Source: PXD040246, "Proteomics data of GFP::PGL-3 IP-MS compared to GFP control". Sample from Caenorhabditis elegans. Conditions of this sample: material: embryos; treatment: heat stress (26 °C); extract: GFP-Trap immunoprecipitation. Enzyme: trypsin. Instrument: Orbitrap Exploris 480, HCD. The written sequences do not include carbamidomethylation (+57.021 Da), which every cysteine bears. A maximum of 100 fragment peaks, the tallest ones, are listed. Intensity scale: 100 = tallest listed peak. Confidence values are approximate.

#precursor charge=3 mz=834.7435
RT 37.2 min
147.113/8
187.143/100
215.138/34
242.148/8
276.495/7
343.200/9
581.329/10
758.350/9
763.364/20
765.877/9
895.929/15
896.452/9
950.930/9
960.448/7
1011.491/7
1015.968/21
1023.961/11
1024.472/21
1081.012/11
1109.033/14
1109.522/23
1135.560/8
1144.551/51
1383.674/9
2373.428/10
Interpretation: TIAGLQEMQFGKDSDKGDYATVK
Match probability: 90%
Modified residues: none | Monoisotopic mass: 2501.2108 Da | Precursor error: -0.9 ppm | Bond coverage: 8 of 22 | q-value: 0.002 | From protein: Probable replication factor A 73 kDa subunit (rpa-1, Q19537) | Protein positions: 480-502 | Order taken from the database: T1-I2, Q6-Q9, G11-D18, Y19-V22
Assignments: 187.143 -> a2, 1144.551 -> y21++, 215.138 -> b2, 763.364 -> y21+++, 1109.033 -> y20++, 1023.961 -> y18++, 581.329 -> y5, 765.877 -> y14++, 1383.674 -> y13, 343.200 -> b4, 950.930 -> y17-H2O++, 1135.560 -> y21-H2O++, 242.148 -> LQ internal, 147.113 -> y1